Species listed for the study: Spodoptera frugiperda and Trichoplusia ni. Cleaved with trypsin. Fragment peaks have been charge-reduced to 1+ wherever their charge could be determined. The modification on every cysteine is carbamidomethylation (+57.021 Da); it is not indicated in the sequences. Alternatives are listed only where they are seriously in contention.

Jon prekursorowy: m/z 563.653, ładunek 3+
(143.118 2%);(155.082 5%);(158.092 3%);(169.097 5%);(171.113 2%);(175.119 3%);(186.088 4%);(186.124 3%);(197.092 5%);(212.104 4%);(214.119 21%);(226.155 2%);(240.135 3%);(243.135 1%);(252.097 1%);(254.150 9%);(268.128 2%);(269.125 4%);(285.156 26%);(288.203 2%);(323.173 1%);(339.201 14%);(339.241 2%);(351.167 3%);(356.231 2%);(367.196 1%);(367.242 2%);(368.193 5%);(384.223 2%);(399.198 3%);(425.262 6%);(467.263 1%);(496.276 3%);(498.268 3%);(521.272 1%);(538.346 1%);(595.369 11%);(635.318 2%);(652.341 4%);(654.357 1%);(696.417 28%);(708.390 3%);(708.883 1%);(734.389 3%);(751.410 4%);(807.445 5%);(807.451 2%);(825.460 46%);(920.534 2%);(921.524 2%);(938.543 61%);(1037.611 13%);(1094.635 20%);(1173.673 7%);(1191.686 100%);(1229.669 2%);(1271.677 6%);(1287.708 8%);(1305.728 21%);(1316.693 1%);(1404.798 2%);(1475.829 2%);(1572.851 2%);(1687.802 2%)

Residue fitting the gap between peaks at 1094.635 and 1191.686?
The separation is 97.051, consistent with proline (P) at residue mass 97.053.

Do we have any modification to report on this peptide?
The answer is no.

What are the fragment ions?
int AV-CO 143.118
int PG 155.082
y1-NH3+ 158.092
int AV 171.113
y1+ 175.119
int NA 186.088
a2+ 186.124
b2-NH3+ 197.092
int NP 212.104
b2+ 214.119
int IE 243.135
int PGV 254.150
b3-NH3+ 268.128
int NPG 269.125
b3+ 285.156
y2+ 288.203
a4+ 356.231
b4-NH3+ 367.196
int VNPG 368.193
b4+ 384.223
int NAVN 399.198
y3+ 425.262
int PGVIE 496.276
b5+ 498.268
y4+ 538.346
y5+ 595.369
b7-NH3+ 635.318
b7+ 652.341
y6+ 696.417
b8-NH3+ 734.389
b8+ 751.410
y7-H2O+ 807.445
y7+ 825.460
y8-H2O+ 920.534
y8-NH3+ 921.524
y8+ 938.543
y9+ 1037.611
y10+ 1094.635
y11-H2O+ 1173.673
y11+ 1191.686
y12-H2O+ 1287.708
y12+ 1305.728
y13+ 1404.798
y14+ 1475.829
y15-NH3+ 1572.851

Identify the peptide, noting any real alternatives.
{"VNAVNPGVIETGIHLR": "99%"}

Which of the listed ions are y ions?
y1, y2, y3, y4, y5, y6, y7, y8, y9, y10, y11, y12, y13 and y14.